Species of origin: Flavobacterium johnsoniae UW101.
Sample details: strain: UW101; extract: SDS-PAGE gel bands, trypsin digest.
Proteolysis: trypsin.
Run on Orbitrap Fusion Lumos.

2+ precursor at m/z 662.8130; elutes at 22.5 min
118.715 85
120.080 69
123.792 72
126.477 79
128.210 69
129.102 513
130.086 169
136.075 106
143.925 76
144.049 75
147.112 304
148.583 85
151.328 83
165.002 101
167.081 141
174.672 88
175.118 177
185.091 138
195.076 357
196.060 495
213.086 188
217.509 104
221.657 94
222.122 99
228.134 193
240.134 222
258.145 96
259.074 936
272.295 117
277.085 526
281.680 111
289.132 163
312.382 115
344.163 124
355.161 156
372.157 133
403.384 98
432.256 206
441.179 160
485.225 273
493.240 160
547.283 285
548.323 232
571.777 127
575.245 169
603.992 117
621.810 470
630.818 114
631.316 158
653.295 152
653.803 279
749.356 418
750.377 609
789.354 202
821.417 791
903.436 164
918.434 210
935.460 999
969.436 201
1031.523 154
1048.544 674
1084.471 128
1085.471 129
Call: EM(+15.99)LNASDC(+57.02)KLK (confidence 0.99)
Formula: C53H93N15O20S2
Bond coverage: 6 of 10
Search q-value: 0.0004
Protein match: Saccharopine dehydrogenase [NAD(+), L-lysine-forming] (Fjoh_4787, A5FAH7)
Protein's organism: Flavobacterium johnsoniae
Order taken from the database: E1-M2, S6-D7, C8-L10
Explained peaks: 129.102 -> y_1-H2O, 130.086 -> y_1-NH3, 147.112 -> y_1, 213.086 -> b_2-CH4SO, 228.134 -> int. LN, 259.074 -> b_2-H2O, 277.085 -> b_2, 289.132 -> int. C(+57.02)K, 372.157 -> b_3-H2O, 548.323 -> y_4, 575.245 -> b_5, 630.818 -> precursor-CH4SO++, 631.316 -> precursor-CH4SO++ isotope, 653.803 -> precursor-H2O++, 750.377 -> y_6, 821.417 -> y_7, 918.434 -> y_8-NH3, 935.460 -> y_8, 1031.523 -> y_9-NH3, 1048.544 -> y_9